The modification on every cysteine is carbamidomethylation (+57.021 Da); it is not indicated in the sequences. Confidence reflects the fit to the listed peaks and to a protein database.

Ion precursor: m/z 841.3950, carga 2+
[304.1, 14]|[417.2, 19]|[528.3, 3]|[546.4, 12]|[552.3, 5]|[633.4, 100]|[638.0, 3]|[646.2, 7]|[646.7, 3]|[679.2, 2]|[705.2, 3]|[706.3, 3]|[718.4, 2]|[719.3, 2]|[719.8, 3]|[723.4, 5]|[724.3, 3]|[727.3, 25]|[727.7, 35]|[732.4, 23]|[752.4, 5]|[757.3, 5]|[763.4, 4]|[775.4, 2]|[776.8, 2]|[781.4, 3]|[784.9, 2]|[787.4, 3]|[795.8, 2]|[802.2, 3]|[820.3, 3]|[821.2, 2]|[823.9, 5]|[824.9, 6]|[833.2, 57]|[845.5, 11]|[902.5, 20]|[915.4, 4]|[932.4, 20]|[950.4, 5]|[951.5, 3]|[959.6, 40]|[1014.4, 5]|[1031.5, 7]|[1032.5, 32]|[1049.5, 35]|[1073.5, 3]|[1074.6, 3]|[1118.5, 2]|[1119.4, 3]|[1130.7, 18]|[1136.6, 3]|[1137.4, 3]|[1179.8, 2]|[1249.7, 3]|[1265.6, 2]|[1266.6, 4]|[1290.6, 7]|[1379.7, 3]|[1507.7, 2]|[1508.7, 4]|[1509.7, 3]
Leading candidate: LDYCGNGGLVSELER
Posterior probability: 99%
Modified residues: only the fixed ones
Monoisotopic mass: 1680.7777 Da
Precursor error: -1.4 ppm
Protein's organism: Desulfococcus multivorans
Residues the ladder does not order: none
Identified fragments:
304.1 y2
417.2 y3
546.4 y4
552.3 b4
633.4 y5
705.2 b6-H2O
723.4 b6
724.3 b6 iso1
727.7 y13²⁺
732.4 y6
752.4 a7
763.4 b7-NH3
784.9 y14²⁺
820.3 b8-NH3
821.2 b8-NH3 iso1
845.5 y7
902.5 y8
932.4 b9-H2O
950.4 b9
951.5 b9 iso1
959.6 y9
1031.5 b10-H2O
1032.5 b10-NH3
1049.5 b10
1073.5 y10
1118.5 b11-H2O
1119.4 b11-NH3
1130.7 y11
1136.6 b11
1137.4 b11 iso1
1265.6 b12
1290.6 y12
1507.7 b14

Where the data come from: The sample derives from Desulfococcus multivorans DSM 2059. Cell pellets lysed in urea/thiourea buffer, reduced (DTT), alkylated (iodoacetamide), trypsin in-solution digest; nanoLC trap-column with 25 cm C18, 240-min gradient; captive spray ESI, amaZon speed ETD ion trap, positive mode, top-20 MS/MS. The sample: strain: 1be1 (DSM 2059); material: cells; extract: whole-cell lysate, tryptic digest (soluble proteins, shotgun). The protein sample was treated with trypsin for digestion. The spectra were recorded on Bruker Daltonics amaZon series. Fragments were measured at unit resolution, so match them within 0.5 m/z.